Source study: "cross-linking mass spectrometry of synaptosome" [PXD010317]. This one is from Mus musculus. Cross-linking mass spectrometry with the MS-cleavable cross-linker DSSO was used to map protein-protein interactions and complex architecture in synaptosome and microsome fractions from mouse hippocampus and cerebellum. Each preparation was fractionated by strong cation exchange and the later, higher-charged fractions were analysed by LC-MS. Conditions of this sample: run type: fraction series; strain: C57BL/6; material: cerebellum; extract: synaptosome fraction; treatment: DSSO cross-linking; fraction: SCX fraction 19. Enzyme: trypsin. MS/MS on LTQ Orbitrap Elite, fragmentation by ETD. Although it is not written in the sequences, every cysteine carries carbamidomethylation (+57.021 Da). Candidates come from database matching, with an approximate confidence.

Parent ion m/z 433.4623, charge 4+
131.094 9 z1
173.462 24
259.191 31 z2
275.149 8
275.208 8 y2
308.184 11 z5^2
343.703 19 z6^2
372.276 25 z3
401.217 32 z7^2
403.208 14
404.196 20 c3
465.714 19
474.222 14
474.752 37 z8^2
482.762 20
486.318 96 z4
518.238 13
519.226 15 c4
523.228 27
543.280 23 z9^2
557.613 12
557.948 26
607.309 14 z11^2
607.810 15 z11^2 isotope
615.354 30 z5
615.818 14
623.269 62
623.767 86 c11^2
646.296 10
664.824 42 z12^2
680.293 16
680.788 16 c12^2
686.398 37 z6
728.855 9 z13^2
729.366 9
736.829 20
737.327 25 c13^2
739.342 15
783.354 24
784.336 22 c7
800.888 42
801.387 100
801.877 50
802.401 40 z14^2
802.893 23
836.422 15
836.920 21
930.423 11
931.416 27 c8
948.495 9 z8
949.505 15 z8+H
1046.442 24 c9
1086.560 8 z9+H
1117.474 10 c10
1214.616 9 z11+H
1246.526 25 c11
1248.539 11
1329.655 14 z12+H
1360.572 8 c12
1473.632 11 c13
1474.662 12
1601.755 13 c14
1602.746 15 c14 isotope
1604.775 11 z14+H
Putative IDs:
* (-17.03)-QFQDAGHFDAENIKK (prob. 99%)
Chemical formula: C77H111N21O25
Monoisotopic mass: 1729.8060 Da
Mass error: +8.1 ppm
Bonds covered: 13 of 14
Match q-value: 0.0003
Source protein: Spectrin alpha chain, non-erythrocytic 1 (Sptan1, P16546)
Location: 743-757
Measured neutral mass: 1729.820 Da